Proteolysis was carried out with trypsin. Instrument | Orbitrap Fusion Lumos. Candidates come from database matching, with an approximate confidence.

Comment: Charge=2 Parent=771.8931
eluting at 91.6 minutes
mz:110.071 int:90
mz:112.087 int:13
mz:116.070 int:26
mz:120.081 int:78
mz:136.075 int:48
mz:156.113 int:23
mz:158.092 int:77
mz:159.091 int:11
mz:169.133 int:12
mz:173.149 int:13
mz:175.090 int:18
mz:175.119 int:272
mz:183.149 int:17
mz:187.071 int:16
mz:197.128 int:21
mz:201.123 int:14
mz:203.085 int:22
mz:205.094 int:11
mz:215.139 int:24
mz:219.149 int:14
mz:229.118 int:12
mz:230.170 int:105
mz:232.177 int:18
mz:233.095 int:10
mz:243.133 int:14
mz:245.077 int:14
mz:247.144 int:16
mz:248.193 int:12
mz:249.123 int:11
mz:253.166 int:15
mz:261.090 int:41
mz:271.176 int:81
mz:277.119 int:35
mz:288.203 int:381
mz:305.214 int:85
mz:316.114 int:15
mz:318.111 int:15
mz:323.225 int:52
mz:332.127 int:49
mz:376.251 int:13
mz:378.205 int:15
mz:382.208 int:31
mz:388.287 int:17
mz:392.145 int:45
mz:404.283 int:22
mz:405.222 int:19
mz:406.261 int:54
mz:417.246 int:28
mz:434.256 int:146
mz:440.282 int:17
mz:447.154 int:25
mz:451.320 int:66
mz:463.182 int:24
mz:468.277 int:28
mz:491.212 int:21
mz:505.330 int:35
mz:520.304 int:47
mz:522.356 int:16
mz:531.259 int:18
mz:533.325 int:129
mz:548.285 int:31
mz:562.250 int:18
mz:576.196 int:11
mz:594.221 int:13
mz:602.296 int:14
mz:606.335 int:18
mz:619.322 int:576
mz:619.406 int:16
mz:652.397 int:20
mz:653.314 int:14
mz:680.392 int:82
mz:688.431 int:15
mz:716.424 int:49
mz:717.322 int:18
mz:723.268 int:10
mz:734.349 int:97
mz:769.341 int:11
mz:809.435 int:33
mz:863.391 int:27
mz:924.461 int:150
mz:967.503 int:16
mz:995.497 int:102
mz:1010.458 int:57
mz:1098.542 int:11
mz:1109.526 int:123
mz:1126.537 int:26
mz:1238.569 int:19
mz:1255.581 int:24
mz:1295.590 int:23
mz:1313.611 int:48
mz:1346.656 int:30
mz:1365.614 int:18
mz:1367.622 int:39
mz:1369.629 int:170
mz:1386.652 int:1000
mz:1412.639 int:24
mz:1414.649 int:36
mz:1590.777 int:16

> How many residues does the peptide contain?
Length: 10 residues.

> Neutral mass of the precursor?
The expression (m/z − 1.00728) × 2 evaluates to 1541.772 Da.

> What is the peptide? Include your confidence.
[TMTpro]-EVFEDAMEIR, confident, 99%

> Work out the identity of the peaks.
{"175.12": "y1", "288.20": "y2", "417.25": "y3", "548.29": "y4", "619.32": "y5", "734.35": "y6", "863.39": "y7", "1010.46": "y8", "1109.53": "y9", "434.26": "b1", "533.33": "b2", "680.39": "b3", "809.44": "b4", "924.46": "b5", "995.50": "b6", "1126.54": "b7", "1255.58": "b8", "158.09": "y1-17", "271.18": "y2-17", "531.26": "y4-17", "602.30": "y5-17", "717.32": "y6-17", "406.26": "a1", "505.33": "a2", "652.40": "a3", "967.50": "a6", "1098.54": "a7", "175.09": "int AM-28", "187.07": "int DA", "203.09": "int AM", "215.14": "int EI-28", "219.15": "int VF-28", "233.10": "int ME-28", "243.13": "int EI", "245.08": "int ED", "247.14": "int VF", "249.12": "int FE-28", "261.09": "int ME", "277.12": "int FE", "316.11": "int EDA", "318.11": "int DAM", "332.13": "int AME", "392.15": "int FED", "447.15": "int EDAM", "463.18": "int FEDA", "491.21": "int VFED", "112.09": "R-17 immonium", "120.08": "F immonium", "305.21": "intact tag"}

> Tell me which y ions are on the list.
y1, y2, y3, y4, y5, y6, y7, y8 and y9.

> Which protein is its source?
Nucleolin (Ncl, P09405), residues 413 to 422.

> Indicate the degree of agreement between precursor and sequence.
The computed m/z is 771.8933; the error is therefore -0.3 ppm.